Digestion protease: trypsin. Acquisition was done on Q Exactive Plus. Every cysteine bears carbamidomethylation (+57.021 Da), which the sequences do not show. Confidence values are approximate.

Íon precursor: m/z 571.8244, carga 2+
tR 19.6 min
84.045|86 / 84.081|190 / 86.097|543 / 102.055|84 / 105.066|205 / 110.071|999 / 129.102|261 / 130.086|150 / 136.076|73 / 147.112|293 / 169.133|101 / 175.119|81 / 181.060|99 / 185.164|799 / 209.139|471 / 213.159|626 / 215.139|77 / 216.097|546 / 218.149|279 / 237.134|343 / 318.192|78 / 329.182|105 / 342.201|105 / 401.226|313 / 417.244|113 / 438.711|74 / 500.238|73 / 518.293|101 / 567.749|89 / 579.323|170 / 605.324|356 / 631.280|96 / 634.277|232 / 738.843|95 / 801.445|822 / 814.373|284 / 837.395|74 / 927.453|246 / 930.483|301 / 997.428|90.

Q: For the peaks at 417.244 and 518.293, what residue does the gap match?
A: The two peaks differ by 101.049; this matches threonine (T), residue mass 101.048.

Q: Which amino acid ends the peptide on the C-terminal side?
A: Lysine (K).

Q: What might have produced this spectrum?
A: {"VIEPVSTGNVK": 0.99}

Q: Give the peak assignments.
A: 147.112 is y1+; 417.244 is y4+; 518.293 is y5+; 605.324 is y6+; 801.445 is y8+; 401.226 is y8++; 930.483 is y9+; 213.159 is b2+; 342.201 is b3+; 129.102 is y1-H2O+; 130.086 is y1-NH3+; 185.164 is a2+; 84.045 is immonium E-H2O; 84.081 is immonium K-NH3; 86.097 is immonium L/I; 102.055 is immonium E